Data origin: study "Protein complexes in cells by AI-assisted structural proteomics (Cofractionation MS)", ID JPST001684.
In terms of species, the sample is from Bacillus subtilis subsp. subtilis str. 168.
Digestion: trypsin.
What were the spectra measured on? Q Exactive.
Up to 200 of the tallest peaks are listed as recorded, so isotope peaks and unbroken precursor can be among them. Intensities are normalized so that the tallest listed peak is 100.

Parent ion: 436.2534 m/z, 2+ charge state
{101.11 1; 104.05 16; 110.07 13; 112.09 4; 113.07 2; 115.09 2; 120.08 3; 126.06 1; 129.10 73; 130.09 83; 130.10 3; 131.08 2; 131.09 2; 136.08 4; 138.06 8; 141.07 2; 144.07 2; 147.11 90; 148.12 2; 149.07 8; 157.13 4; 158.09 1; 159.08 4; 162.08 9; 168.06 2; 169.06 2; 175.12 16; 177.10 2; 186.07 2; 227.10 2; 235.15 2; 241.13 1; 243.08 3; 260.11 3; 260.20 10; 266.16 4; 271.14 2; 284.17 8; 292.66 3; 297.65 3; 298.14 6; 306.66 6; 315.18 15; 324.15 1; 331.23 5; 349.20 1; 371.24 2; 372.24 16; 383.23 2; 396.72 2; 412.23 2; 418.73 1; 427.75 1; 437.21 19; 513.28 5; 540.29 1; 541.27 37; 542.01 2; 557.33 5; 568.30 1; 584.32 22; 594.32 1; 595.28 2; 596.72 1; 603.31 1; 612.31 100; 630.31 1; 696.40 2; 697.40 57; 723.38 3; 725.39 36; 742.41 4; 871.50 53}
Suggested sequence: GTRPEAIK (confident, 99%)
Formula: C37H66N12O12 | Precursor mass error: -0.1 ppm | Protein: UDP-N-acetylglucosamine 2-epimerase (mnaA, P39131) | Protein's organism: Bacillus subtilis | Neutral mass: 870.492 Da | Cleavage: one end was not made by the enzyme | Stretches of unproven order: G1-T2
Fragment ions:
  101.11 Imm-K
  112.09 Imm-R-NH3
  129.10 y1-H2O
  130.09 y1-NH3
  130.10 y1-H2O M+1
  131.08 a2
  131.09 y1-NH3 M+1
  141.07 b2-H2O
  147.11 y1
  148.12 y1 M+1
  159.08 b2
  227.10 internal-PE
  260.20 y2
  271.14 b5^2
  297.65 b6-H2O^2
  298.14 b6-NH3^2
  306.66 b6^2
  315.18 b3
  331.23 y3
  412.23 b4
  513.28 a5
  541.27 b5
  557.33 y5
  584.32 a6
  612.31 b6
  696.40 y6-NH3
  697.40 a7
  725.39 b7
  871.50 p